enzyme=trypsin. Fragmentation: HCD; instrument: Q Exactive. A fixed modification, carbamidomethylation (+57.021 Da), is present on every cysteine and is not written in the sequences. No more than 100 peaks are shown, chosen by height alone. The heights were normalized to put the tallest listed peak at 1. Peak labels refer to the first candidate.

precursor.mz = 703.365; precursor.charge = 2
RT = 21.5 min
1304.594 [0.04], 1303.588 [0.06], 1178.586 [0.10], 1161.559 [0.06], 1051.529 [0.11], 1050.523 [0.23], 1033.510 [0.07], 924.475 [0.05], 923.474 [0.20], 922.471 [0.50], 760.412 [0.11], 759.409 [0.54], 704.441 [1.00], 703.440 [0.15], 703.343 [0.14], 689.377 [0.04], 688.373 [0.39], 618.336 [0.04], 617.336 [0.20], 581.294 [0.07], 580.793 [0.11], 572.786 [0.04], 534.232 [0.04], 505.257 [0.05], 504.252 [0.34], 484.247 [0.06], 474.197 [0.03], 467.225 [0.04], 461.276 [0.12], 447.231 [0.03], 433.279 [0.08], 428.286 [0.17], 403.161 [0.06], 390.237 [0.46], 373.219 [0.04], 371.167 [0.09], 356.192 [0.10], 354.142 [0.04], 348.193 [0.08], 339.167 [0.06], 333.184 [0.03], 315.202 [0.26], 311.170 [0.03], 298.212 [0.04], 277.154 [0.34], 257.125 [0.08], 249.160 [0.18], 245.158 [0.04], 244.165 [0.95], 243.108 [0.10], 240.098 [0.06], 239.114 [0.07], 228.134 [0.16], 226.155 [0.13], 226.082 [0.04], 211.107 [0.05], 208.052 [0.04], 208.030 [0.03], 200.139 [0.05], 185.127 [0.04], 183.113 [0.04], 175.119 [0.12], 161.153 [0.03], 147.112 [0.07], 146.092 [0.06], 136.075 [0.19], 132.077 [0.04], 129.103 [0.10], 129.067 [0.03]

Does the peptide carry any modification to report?
No, none to report.

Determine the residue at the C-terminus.
R (arginine).

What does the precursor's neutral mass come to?
Evaluating 2 × (m/z − 1.00728) gives 1404.715 Da.

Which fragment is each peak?
  136.075 immonium Y
  175.119 y1
  185.127 internal-AL
  200.139 a2
  211.107 b2-NH3
  228.134 b2
  243.108 internal-NQ
  257.125 internal-QQ
  333.184 y3
  339.167 b3-NH3
  356.192 b3
  371.167 internal-NQQ
  447.231 y4
  467.225 b4-NH3
  484.247 b4
  504.252 y5
  505.257 y5 isotope
  534.232 internal-NQQY
  580.793 y11-H2O++
  581.294 y11-H2O++ isotope
  617.336 y6
  618.336 y6 isotope
  688.373 y7
  689.377 y7 isotope
  759.409 y8
  760.412 y8 isotope
  922.471 y9
  923.474 y9 isotope
  924.475 y9 2nd isotope
  1033.510 y10-NH3
  1050.523 y10
  1051.529 y10 isotope
  1161.559 y11-NH3
  1178.586 y11

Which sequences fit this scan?
INQQYAALGNSAR
Reliability: 0.99

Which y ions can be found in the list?
y1, y3, y4, y5, y6, y7, y8, y9, y10 and y11.

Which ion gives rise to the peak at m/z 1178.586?
The peak at m/z 1178.586 is the ion y11, which here means the last 11 residues (QQYAALGNSAR), charge 1+.

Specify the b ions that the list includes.
b2, b3 and b4.

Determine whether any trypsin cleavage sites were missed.
Count: 0.